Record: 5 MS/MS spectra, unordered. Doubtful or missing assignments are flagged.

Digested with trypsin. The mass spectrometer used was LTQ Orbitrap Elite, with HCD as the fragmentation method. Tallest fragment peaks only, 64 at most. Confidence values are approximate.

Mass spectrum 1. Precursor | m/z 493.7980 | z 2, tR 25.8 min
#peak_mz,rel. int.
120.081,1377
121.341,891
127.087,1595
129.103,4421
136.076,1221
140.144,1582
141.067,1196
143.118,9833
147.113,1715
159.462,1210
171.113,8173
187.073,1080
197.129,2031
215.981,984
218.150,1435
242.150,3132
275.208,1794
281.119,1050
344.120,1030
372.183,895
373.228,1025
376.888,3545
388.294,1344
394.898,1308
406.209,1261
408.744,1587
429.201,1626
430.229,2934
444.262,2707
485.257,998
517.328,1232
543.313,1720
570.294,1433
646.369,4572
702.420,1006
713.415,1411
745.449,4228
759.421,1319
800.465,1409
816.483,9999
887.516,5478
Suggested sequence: VAAVEELKK (confidence 0.99)
Fragment matches: 147.113 y1, 275.208 y2, 388.294 y3, 517.328 y4, 646.369 y5, 745.449 y6, 373.228 y6 2+, 816.483 y7, 408.744 y7 2+, 887.516 y8, 444.262 y8 2+, 171.113 b2, 242.150 b3, 129.103 y1-H2O, 143.118 a2, 429.201 internal-AVEE

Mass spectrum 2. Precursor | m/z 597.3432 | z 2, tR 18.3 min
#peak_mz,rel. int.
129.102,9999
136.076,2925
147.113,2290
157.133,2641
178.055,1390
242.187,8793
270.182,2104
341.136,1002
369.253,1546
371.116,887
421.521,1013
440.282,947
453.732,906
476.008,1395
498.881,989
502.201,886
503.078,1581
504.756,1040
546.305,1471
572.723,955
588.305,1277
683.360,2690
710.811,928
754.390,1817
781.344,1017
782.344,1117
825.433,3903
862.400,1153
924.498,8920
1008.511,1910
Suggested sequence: (+57.02)-VIVAAHGNSLR (confidence 0.65)
Fragment matches: 546.305 y5, 683.360 y6, 754.390 y7, 825.433 y8, 924.498 y9, 270.182 b2, 369.253 b3, 440.282 b4, 129.102 a1, 242.187 a2

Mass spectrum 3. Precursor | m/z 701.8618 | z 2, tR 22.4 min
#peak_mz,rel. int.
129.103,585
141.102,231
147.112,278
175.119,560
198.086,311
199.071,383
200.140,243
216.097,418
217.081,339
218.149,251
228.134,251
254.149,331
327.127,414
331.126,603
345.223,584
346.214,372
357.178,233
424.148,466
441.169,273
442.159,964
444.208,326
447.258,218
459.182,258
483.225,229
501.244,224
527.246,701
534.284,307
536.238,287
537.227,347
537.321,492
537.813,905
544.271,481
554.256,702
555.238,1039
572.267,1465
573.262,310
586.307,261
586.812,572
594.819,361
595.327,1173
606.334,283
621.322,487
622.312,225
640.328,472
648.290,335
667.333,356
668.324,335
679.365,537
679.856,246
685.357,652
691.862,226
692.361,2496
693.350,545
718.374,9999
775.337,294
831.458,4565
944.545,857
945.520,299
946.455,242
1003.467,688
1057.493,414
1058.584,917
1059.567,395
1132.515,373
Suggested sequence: GASQ(+0.98)NIIPSSTGAAK (confidence 0.90)
Fragment matches: 147.112 y1, 218.149 y2, 346.214 y4, 447.258 y5, 534.284 y6, 621.322 y7, 718.374 y8, 831.458 y9, 944.545 y10, 1058.584 y11, 216.097 b3, 459.182 b5, 572.267 b6, 685.357 b7, 129.103 y1-H2O, 200.140 y2-H2O, 198.086 b3-H2O, 327.127 b4-H2O, 441.169 b5-H2O, 442.159 b5-NH3, 554.256 b6-H2O, 555.238 b6-NH3, 667.333 b7-H2O, 668.324 b7-NH3, 544.271 a6, 693.350 precursor-NH3 2+, 199.071 internal-SQ(+0.98)-H2O, 217.081 internal-SQ(+0.98), 228.134 internal-NI, 331.126 internal-SQ(+0.98)N, 357.178 internal-Q(+0.98)NI, 444.208 internal-SQ(+0.98)NI

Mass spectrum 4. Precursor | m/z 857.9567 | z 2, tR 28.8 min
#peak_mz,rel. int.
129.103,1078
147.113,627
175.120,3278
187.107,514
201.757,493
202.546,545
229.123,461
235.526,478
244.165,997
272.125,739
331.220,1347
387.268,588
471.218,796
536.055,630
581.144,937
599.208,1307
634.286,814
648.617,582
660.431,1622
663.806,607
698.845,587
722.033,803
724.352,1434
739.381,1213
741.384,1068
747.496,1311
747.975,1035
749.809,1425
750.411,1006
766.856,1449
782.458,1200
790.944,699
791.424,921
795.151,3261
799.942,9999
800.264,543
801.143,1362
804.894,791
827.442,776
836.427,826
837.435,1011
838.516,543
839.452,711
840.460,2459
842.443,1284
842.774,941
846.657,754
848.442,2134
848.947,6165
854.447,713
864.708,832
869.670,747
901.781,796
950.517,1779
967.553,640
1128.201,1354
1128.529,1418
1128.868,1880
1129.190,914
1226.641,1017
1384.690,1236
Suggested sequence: DVGAQYIIIGHSERR with an M+1 precursor (confidence 0.99)
Fragment matches: 175.120 y1, 331.220 y2, 741.384 y6, 967.553 y8, 750.411 y13 2+, 799.942 y14 2+, 272.125 b3, 471.218 b5, 634.286 b6, 724.352 y6-NH3, 837.435 y7-NH3, 950.517 y8-NH3, 790.944 y14-H2O 2+, 791.424 y14-NH3 2+, 842.443 b8-H2O, 187.107 a2, 848.442 precursor-H2O 2+, 848.947 precursor-NH3 2+

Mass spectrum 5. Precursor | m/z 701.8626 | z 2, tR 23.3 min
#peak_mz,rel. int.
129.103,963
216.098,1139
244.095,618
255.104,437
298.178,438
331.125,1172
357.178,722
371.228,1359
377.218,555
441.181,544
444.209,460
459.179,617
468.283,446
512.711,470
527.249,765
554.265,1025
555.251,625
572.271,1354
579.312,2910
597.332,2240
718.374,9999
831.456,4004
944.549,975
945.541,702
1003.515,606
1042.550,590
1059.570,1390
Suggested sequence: GASQN(+0.98)IIPSSTGAAK (confidence 0.85)
Fragment matches: 718.374 y8, 831.456 y9, 944.549 y10, 1059.570 y11, 216.098 b3, 459.179 b5, 572.271 b6, 129.103 y1-H2O, 1042.550 y11-NH3, 441.181 b5-H2O, 554.265 b6-H2O, 555.251 b6-NH3, 244.095 internal-QN(+0.98), 298.178 internal-IPS, 331.125 internal-SQN(+0.98), 357.178 internal-QN(+0.98)I, 444.209 internal-SQN(+0.98)I